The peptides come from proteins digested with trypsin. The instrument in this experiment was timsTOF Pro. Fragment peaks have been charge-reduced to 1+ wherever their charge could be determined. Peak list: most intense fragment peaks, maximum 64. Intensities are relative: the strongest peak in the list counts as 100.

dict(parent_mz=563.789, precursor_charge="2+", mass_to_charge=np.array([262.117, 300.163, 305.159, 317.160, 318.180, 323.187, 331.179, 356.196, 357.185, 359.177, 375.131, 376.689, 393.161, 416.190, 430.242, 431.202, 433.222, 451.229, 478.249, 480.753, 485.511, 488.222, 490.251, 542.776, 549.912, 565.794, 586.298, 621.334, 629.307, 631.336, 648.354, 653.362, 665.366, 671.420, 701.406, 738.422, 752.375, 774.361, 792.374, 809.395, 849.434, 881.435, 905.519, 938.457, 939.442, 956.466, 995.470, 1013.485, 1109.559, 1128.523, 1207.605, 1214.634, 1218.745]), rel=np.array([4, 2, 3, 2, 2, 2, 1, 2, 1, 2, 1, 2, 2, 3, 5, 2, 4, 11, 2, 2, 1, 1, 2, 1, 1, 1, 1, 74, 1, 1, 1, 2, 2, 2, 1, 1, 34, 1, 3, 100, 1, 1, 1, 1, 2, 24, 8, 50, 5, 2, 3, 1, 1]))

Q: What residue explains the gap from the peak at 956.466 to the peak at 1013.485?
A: Observed 57.019, residue mass 57.021, matched to glycine (G).

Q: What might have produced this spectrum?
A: LGFGMGIEFR
ID confidence: 0.99

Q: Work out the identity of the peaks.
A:
y3	451.229
y5	621.334
y6	752.375
y6++	376.689
y7	809.395
y8	956.466
y9	1013.485
b3	318.180
y2-NH3	305.159
y3-H2O	433.222
y7-NH3	792.374
y8-H2O	938.457
y8-NH3	939.442
y9-H2O	995.470
internal GFG	262.117
internal GFGM	393.161

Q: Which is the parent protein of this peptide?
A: FACT complex subunit SPT16 (Supt16h, Q920B9), residues 348 to 357 (shared; other genes: 1).